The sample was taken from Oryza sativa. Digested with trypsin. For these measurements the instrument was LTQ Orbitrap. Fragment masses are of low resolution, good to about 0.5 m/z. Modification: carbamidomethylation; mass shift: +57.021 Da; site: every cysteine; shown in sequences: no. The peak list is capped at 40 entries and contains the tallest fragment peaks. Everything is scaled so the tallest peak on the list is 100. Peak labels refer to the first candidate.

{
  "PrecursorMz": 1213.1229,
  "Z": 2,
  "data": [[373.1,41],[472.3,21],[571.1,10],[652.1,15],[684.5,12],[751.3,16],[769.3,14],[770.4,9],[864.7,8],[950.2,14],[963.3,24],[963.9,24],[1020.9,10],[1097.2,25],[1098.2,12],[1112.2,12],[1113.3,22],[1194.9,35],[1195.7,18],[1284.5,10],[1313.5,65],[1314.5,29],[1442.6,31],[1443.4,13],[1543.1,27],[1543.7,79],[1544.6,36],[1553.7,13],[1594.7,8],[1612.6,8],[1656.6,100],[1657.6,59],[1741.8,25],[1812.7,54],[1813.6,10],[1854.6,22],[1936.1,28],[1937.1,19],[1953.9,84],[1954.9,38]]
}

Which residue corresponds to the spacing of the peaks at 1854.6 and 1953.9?
Observed 99.3, residue mass 99.1, matched to valine (V).

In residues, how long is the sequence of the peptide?
22 residues in total.

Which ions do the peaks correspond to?
373.1 (y(3)), 472.3 (y(4)), 571.1 (y(5)), 652.1 (b(7)-H2O), 684.5 (y(6)), 751.3 (b(8)-H2O), 769.3 (b(8)), 770.4 (b(8) isotope), 950.2 (y(8)), 963.9 (y(17)^2), 1020.9 (y(18)^2), 1097.2 (y(9)), 1098.2 (y(9) isotope), 1112.2 (b(11)), 1113.3 (y(20)^2), 1313.5 (y(11)), 1314.5 (y(11) isotope), 1442.6 (y(12)), 1443.4 (y(12) isotope), 1543.7 (y(13)), 1544.6 (y(13) isotope), 1594.7 (b(15)-H2O), 1612.6 (b(15)), 1656.6 (y(14)), 1657.6 (y(14) isotope), 1741.8 (b(16)), 1812.7 (y(16)), 1813.6 (y(16) isotope), 1854.6 (b(17)), 1953.9 (b(18)), 1954.9 (b(18) isotope)

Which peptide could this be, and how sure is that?
1. EAALDLGVLTESEFHELVVPEK: 99%

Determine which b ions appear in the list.
b8, b11, b15, b16, b17 and b18.

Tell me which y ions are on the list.
y3, y4, y5, y6, y8, y9, y11, y12, y13, y14, y16, y17, y18 and y20.

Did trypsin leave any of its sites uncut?
Zero.